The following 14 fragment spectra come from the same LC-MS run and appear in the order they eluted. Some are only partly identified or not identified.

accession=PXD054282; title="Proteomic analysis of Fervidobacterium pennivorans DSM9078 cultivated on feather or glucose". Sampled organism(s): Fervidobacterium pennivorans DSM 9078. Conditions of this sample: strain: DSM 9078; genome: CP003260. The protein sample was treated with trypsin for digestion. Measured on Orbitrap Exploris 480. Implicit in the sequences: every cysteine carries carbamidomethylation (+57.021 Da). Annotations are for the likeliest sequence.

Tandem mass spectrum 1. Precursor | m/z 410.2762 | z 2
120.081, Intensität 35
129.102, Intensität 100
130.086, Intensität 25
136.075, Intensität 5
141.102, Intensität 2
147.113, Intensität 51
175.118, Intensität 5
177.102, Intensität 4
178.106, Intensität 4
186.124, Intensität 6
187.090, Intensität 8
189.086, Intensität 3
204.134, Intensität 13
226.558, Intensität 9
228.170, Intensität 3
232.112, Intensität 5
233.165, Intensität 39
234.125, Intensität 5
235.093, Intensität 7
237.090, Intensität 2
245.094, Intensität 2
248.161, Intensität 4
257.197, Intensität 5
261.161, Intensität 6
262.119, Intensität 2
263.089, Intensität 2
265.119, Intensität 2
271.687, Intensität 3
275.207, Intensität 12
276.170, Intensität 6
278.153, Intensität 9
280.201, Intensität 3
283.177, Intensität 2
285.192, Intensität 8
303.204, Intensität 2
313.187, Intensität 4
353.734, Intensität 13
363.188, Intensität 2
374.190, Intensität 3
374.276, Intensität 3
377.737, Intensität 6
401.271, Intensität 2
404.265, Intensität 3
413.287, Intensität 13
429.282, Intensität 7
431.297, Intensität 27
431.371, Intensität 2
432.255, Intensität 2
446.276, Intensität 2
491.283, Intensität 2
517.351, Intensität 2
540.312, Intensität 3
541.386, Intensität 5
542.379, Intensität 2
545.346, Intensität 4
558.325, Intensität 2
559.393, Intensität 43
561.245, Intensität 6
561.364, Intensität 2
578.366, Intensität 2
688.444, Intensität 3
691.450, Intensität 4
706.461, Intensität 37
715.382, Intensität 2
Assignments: 147.113 -> y1 +K, 275.207 -> y2 +K, 374.276 -> y3 +V, 431.297 -> y4 +G, 559.393 -> y5 +K, 280.201 -> y5^2+, 706.461 -> y6 +F, 353.734 -> y6^2+, 261.161 -> b2 +IF, 446.276 -> b4 +KG, 545.346 -> b5 +V, 129.102 -> y1-H2O, 130.086 -> y1-NH3, 257.197 -> y2-H2O, 413.287 -> y4-H2O, 271.687 -> y5-NH3^2+, 233.165 -> a2, 517.351 -> a5, 401.271 -> p-H2O^2+, 186.124 -> int KG, 228.170 -> int VK, 276.170 -> int FK, 285.192 -> int KGV, 120.081 -> imm(F)
Suggested sequence: IFKGVKK [95%]

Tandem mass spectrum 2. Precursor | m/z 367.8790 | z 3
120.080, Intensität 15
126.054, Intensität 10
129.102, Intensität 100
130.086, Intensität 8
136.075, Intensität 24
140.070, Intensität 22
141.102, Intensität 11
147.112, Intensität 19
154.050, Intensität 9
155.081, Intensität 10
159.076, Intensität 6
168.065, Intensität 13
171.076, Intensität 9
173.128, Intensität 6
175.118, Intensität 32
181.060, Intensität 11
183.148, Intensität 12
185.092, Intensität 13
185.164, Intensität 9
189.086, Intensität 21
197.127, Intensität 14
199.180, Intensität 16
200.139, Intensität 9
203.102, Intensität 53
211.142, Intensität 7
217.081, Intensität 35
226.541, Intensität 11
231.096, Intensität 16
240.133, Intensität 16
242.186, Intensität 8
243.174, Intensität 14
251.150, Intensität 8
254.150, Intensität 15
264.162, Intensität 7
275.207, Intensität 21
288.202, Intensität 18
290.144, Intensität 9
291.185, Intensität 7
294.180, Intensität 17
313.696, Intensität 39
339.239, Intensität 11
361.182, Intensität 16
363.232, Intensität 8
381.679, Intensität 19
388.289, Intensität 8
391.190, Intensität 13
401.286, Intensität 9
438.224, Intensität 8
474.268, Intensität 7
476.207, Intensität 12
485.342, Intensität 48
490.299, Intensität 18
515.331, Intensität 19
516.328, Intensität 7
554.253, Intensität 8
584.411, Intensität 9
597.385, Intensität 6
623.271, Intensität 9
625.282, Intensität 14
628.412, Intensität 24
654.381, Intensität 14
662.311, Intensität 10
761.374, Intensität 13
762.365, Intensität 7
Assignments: 175.118 -> y1 +R, 288.202 -> y2 +I, 401.286 -> y3 +I, 515.331 -> y4 +N, 628.412 -> y5 +L, 217.081 -> b2 +SE, 189.086 -> a2
Suggested sequence: SEEKLNIIR [85%]

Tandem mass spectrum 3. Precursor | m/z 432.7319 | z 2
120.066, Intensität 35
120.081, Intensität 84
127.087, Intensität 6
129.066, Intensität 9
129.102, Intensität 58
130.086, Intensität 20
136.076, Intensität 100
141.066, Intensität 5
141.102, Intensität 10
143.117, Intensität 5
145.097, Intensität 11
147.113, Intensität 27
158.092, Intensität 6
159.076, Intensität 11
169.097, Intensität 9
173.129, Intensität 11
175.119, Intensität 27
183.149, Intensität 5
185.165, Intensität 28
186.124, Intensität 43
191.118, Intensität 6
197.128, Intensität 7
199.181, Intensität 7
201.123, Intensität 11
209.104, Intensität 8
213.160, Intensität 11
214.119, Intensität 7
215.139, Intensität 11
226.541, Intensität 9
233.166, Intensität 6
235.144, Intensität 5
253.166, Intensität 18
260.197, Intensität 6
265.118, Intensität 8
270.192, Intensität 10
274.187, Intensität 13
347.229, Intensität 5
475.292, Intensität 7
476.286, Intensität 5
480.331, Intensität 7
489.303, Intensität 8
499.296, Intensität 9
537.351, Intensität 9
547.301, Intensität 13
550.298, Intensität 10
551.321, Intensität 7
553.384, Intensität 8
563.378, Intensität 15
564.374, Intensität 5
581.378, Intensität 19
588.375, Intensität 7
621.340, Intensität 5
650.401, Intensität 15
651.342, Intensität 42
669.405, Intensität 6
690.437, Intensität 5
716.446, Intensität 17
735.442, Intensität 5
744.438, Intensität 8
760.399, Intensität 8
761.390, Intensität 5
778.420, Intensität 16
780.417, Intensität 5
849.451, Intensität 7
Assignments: 175.119 -> y1 +R, 274.187 -> y2 +V, 550.298 -> y4 +FE, 651.342 -> y5 +T, 214.119 -> b2 +NV, 158.092 -> y1-NH3, 186.124 -> a2, 120.081 -> imm(F)
Suggested sequence: NVTFEVR [40%]

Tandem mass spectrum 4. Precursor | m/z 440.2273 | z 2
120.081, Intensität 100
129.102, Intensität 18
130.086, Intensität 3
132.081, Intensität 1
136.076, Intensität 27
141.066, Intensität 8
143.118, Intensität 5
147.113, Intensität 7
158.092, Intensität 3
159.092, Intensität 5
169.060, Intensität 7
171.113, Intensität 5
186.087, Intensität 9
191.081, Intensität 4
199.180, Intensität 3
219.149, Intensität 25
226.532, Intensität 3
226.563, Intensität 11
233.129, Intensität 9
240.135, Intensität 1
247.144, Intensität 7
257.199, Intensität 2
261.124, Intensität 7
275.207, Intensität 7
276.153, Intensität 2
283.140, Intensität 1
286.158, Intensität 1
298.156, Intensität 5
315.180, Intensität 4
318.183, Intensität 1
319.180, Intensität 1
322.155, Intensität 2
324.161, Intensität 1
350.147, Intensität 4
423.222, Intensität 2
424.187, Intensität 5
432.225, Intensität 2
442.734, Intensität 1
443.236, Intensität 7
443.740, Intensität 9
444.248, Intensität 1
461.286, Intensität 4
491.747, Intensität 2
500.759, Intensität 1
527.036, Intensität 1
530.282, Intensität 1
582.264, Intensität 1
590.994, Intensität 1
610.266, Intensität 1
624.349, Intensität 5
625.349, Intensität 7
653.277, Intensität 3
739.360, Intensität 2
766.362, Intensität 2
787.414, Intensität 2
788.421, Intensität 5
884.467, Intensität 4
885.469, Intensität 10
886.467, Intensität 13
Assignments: 147.113 -> y1 +K, 276.153 -> y2 +E, 423.222 -> y3 +F, 653.277 -> y5 +DD, 766.362 -> y6 +L, 129.102 -> y1-H2O, 130.086 -> y1-NH3, 199.180 -> a2, 120.081 -> imm(F)
Suggested sequence: LLDDFEK [80%]
Probable second peptide in the scan: FVANPYYWKK [z=3] - 247.144 -> b2, 275.207 -> y2, 318.183 -> b3, 432.225 -> b4, 461.286 -> y3, 624.349 -> y4, 787.414 -> y5, 884.467 -> y6

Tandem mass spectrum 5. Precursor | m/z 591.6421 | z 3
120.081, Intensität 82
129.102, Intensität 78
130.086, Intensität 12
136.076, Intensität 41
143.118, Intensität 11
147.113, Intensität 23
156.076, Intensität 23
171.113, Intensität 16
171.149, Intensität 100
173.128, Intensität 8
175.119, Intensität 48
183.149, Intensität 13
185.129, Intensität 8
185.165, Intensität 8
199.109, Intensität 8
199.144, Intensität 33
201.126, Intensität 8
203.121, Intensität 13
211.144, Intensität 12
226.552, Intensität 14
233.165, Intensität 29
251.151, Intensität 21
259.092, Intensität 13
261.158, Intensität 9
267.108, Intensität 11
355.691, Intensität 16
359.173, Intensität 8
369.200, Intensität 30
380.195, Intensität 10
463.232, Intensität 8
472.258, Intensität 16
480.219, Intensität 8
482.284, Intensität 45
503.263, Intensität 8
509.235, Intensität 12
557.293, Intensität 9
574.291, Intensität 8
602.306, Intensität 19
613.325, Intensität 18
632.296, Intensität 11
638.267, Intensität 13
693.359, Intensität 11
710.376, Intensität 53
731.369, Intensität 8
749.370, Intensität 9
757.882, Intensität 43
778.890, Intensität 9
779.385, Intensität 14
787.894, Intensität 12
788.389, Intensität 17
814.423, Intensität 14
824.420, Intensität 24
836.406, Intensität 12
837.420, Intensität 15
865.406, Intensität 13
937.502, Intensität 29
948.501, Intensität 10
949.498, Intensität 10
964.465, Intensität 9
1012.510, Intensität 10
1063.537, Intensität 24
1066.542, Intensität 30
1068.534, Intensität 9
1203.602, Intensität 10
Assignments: none made
Suggested sequence: no reliable match

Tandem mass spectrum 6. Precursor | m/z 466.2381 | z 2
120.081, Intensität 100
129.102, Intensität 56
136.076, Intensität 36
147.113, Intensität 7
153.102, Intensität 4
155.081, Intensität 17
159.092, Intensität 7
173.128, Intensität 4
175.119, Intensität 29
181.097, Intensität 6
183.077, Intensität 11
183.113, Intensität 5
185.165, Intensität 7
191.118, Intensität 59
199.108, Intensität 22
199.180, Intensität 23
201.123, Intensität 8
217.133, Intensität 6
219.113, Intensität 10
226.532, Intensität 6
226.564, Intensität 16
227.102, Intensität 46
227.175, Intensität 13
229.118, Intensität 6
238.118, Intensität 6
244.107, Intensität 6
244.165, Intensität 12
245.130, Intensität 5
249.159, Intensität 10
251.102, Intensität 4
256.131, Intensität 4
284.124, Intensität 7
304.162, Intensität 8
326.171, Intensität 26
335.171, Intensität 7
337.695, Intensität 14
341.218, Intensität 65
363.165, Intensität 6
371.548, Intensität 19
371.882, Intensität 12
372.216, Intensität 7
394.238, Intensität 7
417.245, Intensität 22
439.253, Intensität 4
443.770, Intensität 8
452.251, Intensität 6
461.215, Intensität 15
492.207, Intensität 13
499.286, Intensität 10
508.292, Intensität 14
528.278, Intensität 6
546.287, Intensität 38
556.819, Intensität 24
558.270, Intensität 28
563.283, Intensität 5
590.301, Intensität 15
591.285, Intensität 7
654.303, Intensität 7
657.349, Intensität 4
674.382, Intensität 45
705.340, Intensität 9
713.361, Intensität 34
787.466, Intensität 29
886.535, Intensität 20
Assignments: 147.113 -> y1 +K, 244.165 -> y2 +P, 341.218 -> y3 +P, 713.361 -> y6 +GWE, 219.113 -> b2 +AF, 129.102 -> y1-H2O, 452.251 -> y4-H2O, 191.118 -> a2, 120.081 -> imm(F), 159.092 -> imm(W)
Suggested sequence: AFGWEPPK [60%]

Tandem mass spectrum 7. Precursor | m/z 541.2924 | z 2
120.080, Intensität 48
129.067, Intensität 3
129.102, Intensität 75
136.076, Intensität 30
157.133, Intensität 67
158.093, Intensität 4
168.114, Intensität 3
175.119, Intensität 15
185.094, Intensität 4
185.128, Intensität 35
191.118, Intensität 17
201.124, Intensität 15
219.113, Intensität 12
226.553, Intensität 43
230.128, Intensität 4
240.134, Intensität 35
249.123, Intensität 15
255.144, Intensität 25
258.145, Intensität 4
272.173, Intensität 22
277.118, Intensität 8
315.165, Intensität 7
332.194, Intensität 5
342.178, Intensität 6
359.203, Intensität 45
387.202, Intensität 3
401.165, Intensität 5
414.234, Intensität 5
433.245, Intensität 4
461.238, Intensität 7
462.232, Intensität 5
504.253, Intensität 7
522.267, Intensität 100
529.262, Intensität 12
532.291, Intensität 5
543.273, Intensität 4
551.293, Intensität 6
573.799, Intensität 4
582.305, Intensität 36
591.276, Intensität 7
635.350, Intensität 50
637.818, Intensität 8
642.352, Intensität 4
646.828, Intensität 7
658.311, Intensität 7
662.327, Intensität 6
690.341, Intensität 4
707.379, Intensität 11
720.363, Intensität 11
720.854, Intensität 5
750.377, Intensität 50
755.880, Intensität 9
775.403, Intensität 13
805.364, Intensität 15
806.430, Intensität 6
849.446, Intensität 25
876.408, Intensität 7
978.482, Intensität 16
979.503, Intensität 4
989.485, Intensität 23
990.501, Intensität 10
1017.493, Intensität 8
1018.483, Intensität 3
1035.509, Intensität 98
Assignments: none made
Suggested sequence: no reliable match
Some peaks fit a peptide that may have been co-isolated: LAFEKGEVDIYSPR [z=3] - 175.119 -> y1, 185.128 -> b2, 272.173 -> y2, 359.203 -> y3, 461.238 -> b4, 522.267 -> y4, 635.350 -> y5, 750.377 -> y6, 775.403 -> b7, 849.446 -> y7, 1035.509 -> y9

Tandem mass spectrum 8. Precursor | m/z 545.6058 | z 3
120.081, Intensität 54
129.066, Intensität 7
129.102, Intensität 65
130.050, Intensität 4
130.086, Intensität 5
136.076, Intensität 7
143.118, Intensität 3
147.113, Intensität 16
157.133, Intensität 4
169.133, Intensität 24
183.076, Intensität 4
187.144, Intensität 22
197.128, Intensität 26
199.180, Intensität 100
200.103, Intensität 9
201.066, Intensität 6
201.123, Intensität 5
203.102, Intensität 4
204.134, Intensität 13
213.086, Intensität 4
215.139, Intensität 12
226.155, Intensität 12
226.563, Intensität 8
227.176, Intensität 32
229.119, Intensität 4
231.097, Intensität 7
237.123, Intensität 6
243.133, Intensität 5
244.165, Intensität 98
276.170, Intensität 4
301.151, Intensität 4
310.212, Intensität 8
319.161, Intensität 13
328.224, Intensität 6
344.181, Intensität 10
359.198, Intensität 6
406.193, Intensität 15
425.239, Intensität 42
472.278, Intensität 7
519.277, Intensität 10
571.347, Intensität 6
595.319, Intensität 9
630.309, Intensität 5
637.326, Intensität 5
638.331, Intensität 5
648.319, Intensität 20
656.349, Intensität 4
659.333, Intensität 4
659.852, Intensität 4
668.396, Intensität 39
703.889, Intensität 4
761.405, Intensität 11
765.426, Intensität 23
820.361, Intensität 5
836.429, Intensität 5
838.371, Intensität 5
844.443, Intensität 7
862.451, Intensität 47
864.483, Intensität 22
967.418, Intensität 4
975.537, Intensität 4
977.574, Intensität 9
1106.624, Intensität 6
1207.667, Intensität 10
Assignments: none made
Suggested sequence: no peptide assigned
Some peaks fit a peptide that may have been co-isolated: ILAQTEIVGLYERK [z=3] - 147.113 -> y1, 227.176 -> b2, 595.319 -> y4, 765.426 -> y6, 977.574 -> y8, 1106.624 -> y9, 1207.667 -> y10

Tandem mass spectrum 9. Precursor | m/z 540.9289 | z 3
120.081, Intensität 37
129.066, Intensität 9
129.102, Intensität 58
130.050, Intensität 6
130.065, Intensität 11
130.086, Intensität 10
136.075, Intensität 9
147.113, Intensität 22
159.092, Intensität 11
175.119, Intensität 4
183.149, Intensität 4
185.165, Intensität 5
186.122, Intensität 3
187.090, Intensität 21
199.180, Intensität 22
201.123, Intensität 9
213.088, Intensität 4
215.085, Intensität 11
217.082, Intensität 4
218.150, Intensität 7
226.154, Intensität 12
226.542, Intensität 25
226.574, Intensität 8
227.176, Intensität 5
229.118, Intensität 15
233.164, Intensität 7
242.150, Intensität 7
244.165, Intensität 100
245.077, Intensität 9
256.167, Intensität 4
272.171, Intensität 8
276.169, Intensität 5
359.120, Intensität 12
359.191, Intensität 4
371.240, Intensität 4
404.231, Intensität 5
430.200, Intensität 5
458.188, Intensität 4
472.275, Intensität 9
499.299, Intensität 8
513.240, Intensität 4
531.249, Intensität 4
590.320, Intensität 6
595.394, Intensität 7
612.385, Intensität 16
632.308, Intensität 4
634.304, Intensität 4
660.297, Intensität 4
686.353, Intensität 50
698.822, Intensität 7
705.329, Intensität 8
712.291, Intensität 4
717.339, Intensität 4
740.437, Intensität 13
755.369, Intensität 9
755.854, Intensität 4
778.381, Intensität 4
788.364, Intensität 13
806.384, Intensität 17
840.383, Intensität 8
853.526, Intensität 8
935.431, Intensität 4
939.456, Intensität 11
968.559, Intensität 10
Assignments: none made
Suggested sequence: no confident match
Some peaks fit a peptide that may have been co-isolated: IDIQIQVPR [z=2] - 175.119 -> y1, 229.118 -> b2, 272.171 -> y2, 371.240 -> y3, 499.299 -> y4, 612.385 -> y5, 740.437 -> y6, 853.526 -> y7

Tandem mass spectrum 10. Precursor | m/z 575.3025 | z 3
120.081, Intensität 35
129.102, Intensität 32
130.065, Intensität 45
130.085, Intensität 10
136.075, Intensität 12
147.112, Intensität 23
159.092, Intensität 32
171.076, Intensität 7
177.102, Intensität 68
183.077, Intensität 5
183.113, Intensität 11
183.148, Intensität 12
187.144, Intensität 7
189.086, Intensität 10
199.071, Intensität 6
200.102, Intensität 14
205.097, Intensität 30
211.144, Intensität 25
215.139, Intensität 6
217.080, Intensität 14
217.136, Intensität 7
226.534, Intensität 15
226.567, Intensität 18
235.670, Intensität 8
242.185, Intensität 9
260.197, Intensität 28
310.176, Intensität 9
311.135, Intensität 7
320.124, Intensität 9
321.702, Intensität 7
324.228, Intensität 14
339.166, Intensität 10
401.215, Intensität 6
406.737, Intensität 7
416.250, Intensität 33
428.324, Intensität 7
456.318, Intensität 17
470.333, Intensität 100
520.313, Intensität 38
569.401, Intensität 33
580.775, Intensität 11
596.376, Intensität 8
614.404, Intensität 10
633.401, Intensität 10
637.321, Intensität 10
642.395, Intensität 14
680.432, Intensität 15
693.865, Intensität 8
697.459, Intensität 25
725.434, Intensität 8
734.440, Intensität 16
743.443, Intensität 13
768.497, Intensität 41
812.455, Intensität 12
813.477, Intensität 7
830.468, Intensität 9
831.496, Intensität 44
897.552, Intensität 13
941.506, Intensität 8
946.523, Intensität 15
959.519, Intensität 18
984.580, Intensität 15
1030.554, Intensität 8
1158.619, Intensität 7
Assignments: none made
Suggested sequence: no reliable match

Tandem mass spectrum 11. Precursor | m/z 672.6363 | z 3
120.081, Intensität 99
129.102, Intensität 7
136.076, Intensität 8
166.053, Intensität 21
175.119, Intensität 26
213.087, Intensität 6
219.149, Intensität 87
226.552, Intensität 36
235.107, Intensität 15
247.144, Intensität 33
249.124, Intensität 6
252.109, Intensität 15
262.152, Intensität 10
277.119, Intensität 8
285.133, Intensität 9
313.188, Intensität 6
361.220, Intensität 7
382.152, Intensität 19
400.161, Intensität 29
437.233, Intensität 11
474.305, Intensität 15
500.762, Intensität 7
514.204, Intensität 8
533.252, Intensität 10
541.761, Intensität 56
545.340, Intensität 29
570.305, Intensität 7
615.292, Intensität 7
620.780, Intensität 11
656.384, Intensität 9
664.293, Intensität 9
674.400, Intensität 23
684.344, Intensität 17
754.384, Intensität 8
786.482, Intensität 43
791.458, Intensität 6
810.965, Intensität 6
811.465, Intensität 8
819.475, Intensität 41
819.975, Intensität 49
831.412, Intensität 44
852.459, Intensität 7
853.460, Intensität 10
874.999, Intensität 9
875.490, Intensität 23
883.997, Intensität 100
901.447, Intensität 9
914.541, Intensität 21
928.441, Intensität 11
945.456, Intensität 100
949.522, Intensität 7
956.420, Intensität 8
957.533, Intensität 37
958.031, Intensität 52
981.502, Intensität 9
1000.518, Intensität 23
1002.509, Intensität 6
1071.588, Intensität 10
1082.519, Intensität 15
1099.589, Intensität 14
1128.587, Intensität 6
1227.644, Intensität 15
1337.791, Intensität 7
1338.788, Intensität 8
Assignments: none made
Suggested sequence: no peptide assigned

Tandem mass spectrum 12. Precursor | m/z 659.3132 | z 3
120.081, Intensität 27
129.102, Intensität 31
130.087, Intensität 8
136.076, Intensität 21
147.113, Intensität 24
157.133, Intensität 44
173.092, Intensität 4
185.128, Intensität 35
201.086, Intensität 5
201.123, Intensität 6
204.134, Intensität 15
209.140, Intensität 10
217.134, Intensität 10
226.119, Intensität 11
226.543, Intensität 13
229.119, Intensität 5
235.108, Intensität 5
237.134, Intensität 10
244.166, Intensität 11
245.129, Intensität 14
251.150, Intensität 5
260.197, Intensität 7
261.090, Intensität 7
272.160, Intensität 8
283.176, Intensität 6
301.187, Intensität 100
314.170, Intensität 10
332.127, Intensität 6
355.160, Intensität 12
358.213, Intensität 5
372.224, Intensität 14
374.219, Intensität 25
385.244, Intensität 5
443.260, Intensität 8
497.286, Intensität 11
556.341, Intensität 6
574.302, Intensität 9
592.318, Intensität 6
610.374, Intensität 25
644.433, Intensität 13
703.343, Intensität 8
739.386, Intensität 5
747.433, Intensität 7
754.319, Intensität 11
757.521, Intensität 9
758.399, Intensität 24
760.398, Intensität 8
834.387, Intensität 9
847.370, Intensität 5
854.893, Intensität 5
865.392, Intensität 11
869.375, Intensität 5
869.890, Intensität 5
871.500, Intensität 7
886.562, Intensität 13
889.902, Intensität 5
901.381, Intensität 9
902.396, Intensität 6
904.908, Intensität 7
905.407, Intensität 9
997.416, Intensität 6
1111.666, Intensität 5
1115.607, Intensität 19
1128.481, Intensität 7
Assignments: none made
Suggested sequence: no confident match
Some peaks fit a peptide that may have been co-isolated: IDDKEYTPQEISALILK [z=3] - 147.113 -> y1, 229.119 -> b2, 260.197 -> y2, 644.433 -> y6, 757.521 -> y7, 865.392 -> b7, 886.562 -> y8, 1111.666 -> y10

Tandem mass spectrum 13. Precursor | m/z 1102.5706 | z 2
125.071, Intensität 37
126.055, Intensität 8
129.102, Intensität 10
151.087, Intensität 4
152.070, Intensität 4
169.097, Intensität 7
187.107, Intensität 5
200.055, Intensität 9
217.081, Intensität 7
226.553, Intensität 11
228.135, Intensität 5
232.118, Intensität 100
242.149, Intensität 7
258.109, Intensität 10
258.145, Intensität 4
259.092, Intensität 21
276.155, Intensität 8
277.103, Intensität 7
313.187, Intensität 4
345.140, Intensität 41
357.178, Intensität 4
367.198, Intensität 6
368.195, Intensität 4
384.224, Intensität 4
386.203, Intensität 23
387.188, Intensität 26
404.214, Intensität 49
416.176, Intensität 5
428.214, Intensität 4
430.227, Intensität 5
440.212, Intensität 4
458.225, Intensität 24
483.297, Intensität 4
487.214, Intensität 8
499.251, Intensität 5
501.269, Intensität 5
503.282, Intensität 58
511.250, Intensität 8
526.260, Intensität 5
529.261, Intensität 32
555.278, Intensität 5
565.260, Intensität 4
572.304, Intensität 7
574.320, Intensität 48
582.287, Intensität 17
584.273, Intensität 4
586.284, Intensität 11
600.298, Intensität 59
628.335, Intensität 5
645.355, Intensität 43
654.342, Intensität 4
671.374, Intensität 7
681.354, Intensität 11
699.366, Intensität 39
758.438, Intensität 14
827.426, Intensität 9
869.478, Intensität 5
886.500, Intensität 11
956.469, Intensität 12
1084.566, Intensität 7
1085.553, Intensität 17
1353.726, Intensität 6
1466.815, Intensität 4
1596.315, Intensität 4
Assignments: none made
Suggested sequence: not identified

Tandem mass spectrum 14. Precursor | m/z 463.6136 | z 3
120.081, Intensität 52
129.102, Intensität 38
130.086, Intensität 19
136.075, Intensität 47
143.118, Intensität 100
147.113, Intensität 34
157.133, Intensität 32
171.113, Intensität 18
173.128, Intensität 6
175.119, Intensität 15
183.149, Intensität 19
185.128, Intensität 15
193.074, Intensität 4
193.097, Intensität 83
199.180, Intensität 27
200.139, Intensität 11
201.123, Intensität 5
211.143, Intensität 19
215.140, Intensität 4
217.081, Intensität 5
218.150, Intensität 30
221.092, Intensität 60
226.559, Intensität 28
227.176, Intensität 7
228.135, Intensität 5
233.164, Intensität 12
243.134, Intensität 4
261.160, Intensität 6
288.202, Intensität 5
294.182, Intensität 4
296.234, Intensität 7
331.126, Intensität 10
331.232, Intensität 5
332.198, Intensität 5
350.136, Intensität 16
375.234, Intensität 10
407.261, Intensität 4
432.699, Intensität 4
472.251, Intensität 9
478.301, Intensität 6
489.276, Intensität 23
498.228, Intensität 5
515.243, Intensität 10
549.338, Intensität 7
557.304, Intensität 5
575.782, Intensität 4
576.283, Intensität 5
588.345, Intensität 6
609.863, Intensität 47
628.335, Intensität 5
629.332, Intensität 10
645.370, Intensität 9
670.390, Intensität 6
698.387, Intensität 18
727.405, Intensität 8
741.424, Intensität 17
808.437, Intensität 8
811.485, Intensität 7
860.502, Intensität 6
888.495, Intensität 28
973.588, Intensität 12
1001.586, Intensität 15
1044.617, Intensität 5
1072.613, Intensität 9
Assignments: 147.113 -> y1 +K, 218.150 -> y2 +A, 331.232 -> y3 +I, 478.301 -> y4 +F, 549.338 -> y5 +A, 609.863 -> y11^2+, 171.113 -> b2 +GL, 727.405 -> b7, 129.102 -> y1-H2O, 130.086 -> y1-NH3, 200.139 -> y2-H2O, 201.123 -> y2-NH3, 143.118 -> a2, 332.198 -> int LAF, 120.081 -> imm(F)
Suggested sequence: GLSLREALAFIAK [99%]